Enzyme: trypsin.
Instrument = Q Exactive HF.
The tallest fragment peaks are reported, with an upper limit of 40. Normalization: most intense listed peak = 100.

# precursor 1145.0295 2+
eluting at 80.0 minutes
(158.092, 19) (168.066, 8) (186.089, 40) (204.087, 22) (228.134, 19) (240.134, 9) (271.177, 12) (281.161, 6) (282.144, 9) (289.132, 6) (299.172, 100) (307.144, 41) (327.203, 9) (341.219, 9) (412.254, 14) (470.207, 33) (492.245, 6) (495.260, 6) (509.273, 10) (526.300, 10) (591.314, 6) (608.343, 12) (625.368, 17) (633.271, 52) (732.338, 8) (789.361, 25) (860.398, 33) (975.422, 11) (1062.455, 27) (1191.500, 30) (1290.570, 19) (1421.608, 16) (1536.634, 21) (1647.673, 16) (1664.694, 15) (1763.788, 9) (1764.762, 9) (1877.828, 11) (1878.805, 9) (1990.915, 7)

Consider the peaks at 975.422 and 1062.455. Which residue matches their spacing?
Gap 87.033: serine (S), residue mass 87.032.

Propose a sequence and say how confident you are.
NAILNVQDMVESDAGVYYC[Carbamidomethyl]K
Match probability: 99%

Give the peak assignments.
158.092 -> a2, 186.089 -> b2, 228.134 -> int(LN), 271.177 -> a3, 281.161 -> b3-H2O, 282.144 -> b3-NH3, 289.132 -> y2-H2O, 299.172 -> b3, 307.144 -> y2, 327.203 -> int(LNV), 341.219 -> int(ILN), 412.254 -> b4, 470.207 -> y3, 509.273 -> b5-NH3, 526.300 -> b5, 608.343 -> b6-NH3, 625.368 -> b6, 633.271 -> y4, 732.338 -> y5, 789.361 -> y6, 860.398 -> y7, 975.422 -> y8, 1062.455 -> y9, 1191.500 -> y10, 1290.570 -> y11, 1421.608 -> y12, 1536.634 -> y13, 1647.673 -> y14-NH3, 1664.694 -> y14

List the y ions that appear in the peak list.
y2, y3, y4, y5, y6, y7, y8, y9, y10, y11, y12, y13 and y14.